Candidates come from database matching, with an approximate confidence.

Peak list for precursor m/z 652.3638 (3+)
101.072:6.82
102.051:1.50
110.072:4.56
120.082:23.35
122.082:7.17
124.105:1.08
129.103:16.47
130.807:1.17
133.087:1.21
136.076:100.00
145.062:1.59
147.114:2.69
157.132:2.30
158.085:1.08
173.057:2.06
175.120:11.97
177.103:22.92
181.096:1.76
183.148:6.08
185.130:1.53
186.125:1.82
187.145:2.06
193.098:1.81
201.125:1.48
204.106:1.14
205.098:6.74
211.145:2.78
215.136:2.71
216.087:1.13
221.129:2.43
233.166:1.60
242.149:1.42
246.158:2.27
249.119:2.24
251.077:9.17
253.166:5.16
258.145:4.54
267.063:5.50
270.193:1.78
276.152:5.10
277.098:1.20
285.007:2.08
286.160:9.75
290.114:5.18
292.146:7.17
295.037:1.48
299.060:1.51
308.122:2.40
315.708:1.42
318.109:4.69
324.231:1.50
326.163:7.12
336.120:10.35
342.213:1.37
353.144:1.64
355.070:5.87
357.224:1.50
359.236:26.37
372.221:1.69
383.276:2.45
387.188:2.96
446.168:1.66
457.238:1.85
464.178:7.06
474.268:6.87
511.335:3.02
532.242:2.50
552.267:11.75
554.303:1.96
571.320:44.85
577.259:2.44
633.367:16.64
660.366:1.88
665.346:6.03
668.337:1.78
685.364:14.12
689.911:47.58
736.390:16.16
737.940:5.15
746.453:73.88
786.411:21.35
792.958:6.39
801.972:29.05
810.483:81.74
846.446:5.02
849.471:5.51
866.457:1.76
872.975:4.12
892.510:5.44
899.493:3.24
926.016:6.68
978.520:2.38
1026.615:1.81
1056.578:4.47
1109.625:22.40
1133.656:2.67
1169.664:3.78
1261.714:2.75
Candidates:
* DGYQLLRPLLTNPDLAR (confidence 99%)
Formula: C87H143N25O26
Theoretical neutral mass: 1954.0636 Da
Matched intensity: 70%
Species: Paramecium tetraurelia
Residues whose order the peaks leave open: D1-G2, P8-L9
Fragment assignments:
imm. Q	101.072
imm. Y	136.076
a2	145.062
LA-CO internal	157.132
b2	173.057
y1	175.120
PL-CO internal	183.148
LA internal	185.130
PL internal	211.145
QL internal	242.149
y2	246.158
LR internal	270.193
y5++	286.160
a3	308.122
b3-H2O	318.109
b3	336.120
y3-NH3	342.213
y3	359.236
LLR internal	383.276
b4-H2O	446.168
y4-NH3	457.238
b4	464.178
y4	474.268
QLLR internal	511.335
y5-NH3	554.303
y5	571.320
b5	577.259
y11++	633.367
y6-NH3	668.337
y6	685.364
y12++	689.911
y13-NH3++	737.940
y13++	746.453
y7	786.411
y14-NH3++	801.972
y14++	810.483
b7	846.446
y8	899.493
b9	1056.578
y10	1109.625
b10	1169.664

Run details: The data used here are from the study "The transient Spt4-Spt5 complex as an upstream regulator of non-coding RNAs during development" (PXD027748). The sample was sourced from Paramecium tetraurelia. Sample conditions: material: whole-cell extract; time: beginning of sexual cycle (meiosis); medium: WGP medium, then starved; extract: anti-FLAG immunoprecipitate. The proteins were cleaved with trypsin. Tandem mass spectra were obtained on Q Exactive.